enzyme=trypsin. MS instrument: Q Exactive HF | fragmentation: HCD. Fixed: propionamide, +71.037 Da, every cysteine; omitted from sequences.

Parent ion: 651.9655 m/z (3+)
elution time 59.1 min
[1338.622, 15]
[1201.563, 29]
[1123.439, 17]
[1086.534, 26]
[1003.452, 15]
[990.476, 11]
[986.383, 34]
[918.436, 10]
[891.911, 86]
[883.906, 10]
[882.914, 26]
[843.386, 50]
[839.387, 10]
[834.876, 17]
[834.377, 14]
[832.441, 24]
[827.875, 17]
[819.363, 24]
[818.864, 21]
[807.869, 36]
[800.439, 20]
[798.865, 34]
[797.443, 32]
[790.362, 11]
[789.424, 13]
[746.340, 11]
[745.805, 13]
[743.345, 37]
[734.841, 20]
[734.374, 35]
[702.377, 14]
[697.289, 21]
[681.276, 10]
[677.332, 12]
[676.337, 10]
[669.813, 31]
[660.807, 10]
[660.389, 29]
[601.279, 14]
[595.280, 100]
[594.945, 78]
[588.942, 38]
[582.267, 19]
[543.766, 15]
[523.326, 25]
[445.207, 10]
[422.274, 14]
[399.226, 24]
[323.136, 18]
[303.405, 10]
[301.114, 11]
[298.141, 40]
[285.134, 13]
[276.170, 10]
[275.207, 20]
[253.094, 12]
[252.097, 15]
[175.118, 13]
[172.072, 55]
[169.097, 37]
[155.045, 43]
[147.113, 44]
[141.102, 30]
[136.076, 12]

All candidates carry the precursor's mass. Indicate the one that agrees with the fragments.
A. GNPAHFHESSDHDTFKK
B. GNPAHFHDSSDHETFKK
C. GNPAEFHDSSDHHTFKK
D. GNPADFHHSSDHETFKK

Answer: C, GNPAEFHDSSDHHTFKK. Matched b and y ions by option: 8 for A, 9 for B, 18 for C and 9 for D.

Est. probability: 99%
Ions assigned: 147.113 (y1) | 275.207 (y2) | 422.274 (y3) | 523.326 (y4) | 660.389 (y5) | 797.443 (y6) | 399.226 (y6^2) | 1086.534 (y9) | 543.766 (y9^2) | 1201.563 (y10) | 601.279 (y10^2) | 1338.622 (y11) | 669.813 (y11^2) | 743.345 (y12^2) | 807.869 (y13^2) | 843.386 (y14^2) | 891.911 (y15^2) | 594.945 (y15^3) | 172.072 (b2) | 660.807 (y11-H2O^2) | 734.841 (y12-NH3^2) | 798.865 (y13-H2O^2) | 834.377 (y14-H2O^2) | 834.876 (y14-NH3^2) | 882.914 (y15-H2O^2) | 155.045 (b2-NH3) | 252.097 (b3-NH3) | 323.136 (b4-NH3) | 141.102 (internal-PA-CO) | 169.097 (internal-PA) | 253.094 (internal-HD) | 276.170 (internal-FK) | 285.134 (internal-FH) | 298.141 (internal-PAE) | 445.207 (internal-PAEF) | 582.267 (internal-PAEFH) | 595.280 (y15^3 13C)